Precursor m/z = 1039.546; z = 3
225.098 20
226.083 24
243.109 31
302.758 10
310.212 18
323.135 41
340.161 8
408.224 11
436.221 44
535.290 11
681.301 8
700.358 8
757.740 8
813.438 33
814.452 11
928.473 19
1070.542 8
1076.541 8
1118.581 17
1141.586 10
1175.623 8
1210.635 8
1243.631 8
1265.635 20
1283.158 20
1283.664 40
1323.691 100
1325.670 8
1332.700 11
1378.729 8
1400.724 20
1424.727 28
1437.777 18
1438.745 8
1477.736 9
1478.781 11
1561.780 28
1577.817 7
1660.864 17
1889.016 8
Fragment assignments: 700.358 y6 | 813.438 y7 +L | 928.473 y8 +D | 1070.542 y10 +AA | 1323.691 y13 +PGV | 1424.727 y14 +T | 1561.780 y15 +H | 1660.864 y16 +V | 1118.581 y21++ | 1283.158 y24++ +TDL | 1332.700 y25++ +V | 1437.777 y27++ +PL | 243.109 b2 +QN | 340.161 b3 +P | 225.098 b2-H2O | 226.083 b2-NH3 | 323.135 b3-NH3 | 436.221 b4-NH3 | 535.290 b5-NH3 | 1210.635 b11-H2O | 1325.670 b12-H2O | 1438.745 b13-H2O | 1243.631 b24-H2O++ | 310.212 internal PLV | 1283.664 y24++ isotope
Candidates, best first:
* QNPLVTDLALYDIVHTPGVAADLSHIDTK (0.90)
Modifications: none
Calculated monoisotopic mass: 3115.6190 Da
Matched intensity: 79%
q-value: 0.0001
Species: Drosophila melanogaster
Neutral mass: 3115.616 Da
Residues the ladder does not order: Q1-N2, T6-L8, A9-I13, P17-V19, S24-K29

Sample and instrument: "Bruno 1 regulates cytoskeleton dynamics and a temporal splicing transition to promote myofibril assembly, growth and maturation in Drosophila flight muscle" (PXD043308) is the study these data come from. Species sampled: Drosophila melanogaster. Experimental condition: material: flight muscle. The proteins underwent trypsin digestion. Acquired on Q Exactive HF with HCD.